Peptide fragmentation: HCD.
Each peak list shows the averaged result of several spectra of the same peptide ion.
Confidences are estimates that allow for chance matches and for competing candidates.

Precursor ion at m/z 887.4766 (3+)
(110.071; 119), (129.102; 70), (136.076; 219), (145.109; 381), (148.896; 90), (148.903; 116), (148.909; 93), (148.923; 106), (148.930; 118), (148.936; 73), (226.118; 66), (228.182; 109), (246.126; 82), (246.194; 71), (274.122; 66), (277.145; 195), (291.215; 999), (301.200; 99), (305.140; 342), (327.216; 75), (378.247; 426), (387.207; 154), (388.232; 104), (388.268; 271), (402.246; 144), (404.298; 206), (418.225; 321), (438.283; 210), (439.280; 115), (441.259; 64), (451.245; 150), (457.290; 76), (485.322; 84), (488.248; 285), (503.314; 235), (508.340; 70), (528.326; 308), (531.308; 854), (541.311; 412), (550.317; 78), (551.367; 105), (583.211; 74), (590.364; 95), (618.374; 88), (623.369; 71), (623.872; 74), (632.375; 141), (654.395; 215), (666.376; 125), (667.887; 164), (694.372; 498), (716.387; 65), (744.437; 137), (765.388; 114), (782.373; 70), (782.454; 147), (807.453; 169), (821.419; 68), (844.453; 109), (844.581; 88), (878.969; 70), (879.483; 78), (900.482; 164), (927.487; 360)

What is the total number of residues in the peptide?
The peptide is 19 residues long.

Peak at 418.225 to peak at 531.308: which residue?
The gap amounts to 113.083; the matching residue is leucine or isoleucine (L/I) at residue mass 113.084.

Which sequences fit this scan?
{"(+144.10)-C(+57.02)LIYIPSK(+144.10)APSMNDQLYSK(+144.10)": "high, 99%"}

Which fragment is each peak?
291.215  y1
378.247  y2
541.311  y3
654.395  y4
782.454  y5
878.969  y13^2+
927.487  y14^2+
305.140  b1
418.225  b2
531.308  b3
694.372  b4
807.453  b5
632.375  b8^2+
667.887  b9^2+
623.369  b8-H2O^2+
277.145  a1
503.314  a3
666.376  a4
439.280  internal-PSK(+144.10)-H2O
457.290  internal-PSK(+144.10)
528.326  internal-PSK(+144.10)A
136.076  imm. Y
145.109  whole tag
623.872  b8-H2O^2+ 13C
879.483  y13^2+ 13C

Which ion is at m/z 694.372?
m/z 694.372 is due to b4, that is, the first 4 residues (CLIY), charge 1+.